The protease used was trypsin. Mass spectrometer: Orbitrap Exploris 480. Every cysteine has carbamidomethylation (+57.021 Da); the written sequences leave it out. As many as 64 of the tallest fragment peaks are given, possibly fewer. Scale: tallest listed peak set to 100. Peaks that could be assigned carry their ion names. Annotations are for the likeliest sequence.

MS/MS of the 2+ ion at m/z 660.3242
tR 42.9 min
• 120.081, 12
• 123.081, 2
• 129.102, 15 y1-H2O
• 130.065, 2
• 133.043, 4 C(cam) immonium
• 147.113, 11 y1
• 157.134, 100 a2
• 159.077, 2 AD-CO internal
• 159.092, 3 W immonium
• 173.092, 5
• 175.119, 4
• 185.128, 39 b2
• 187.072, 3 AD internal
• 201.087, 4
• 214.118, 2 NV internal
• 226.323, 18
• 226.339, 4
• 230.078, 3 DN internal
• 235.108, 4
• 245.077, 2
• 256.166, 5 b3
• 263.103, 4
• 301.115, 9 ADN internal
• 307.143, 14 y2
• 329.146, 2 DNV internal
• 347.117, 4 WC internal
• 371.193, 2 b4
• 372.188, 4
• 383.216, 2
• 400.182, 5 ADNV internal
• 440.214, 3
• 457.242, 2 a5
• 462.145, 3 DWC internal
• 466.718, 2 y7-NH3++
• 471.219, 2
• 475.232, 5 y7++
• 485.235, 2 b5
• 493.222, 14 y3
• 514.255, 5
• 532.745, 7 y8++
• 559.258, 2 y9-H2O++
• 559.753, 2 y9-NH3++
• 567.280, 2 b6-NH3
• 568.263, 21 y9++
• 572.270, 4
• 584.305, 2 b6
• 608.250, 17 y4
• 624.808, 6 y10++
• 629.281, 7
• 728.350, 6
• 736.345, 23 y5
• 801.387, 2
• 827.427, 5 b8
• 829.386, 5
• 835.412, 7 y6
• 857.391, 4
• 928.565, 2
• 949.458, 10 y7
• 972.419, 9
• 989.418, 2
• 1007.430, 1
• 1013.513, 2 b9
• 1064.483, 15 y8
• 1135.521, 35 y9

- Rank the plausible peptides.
  #1 AIADNVKDWCK, 99%
Probable second peptide in the scan: EAFDEVDMAHR (2+), giving 175.12 [y1], 201.09 [b2], 383.22 [y3], 514.26 [y4], 629.28 [y5], 728.35 [y6], 857.39 [y7], 972.42 [y8]